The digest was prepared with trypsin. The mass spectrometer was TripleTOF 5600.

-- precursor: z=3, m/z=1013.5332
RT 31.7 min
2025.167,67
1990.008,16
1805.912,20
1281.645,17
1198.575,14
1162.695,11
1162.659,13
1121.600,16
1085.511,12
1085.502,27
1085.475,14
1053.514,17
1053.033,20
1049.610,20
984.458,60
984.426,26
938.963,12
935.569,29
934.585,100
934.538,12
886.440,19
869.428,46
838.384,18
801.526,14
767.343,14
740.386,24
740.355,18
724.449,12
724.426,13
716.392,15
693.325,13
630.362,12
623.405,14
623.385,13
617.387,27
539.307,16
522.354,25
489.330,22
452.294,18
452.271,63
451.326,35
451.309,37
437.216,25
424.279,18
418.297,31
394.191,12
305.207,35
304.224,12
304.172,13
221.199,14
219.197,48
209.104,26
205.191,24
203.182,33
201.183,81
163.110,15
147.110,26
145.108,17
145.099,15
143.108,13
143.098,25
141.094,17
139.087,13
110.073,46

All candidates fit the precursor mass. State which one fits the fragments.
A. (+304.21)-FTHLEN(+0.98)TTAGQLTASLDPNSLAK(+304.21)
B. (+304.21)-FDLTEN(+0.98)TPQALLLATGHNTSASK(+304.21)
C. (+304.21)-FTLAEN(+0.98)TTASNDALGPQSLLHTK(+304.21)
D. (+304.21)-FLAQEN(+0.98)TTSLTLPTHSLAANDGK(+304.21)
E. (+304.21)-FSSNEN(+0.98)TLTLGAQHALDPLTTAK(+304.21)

E, peptide (+304.21)-FSSNEN(+0.98)TLTLGAQHALDPLTTAK(+304.21). Matched b and y ions: 2 for A, 2 for B, 1 for C, 1 for D and 16 for E.

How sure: confident, 99%
Identified fragments: [(522.354, "y2 +AK(+304.21)"), (623.405, "y3 +T"), (724.449, "y4 +T"), (934.585, "y6 +PL"), (1049.610, "y7 +D"), (1162.695, "y8 +L"), (539.307, "b2 +(+304.21)-FS"), (740.386, "b4 +SN"), (869.428, "b5 +E"), (984.458, "b6 +N(+0.98)"), (1085.502, "b7 +T"), (1198.575, "b8 +L"), (1805.912, "b14"), (938.963, "b15(2+) +A"), (1990.008, "b16 +L"), (1053.033, "b17(2+) +D"), (424.279, "a1"), (437.216, "HALD internal"), (110.073, "Imm-H")]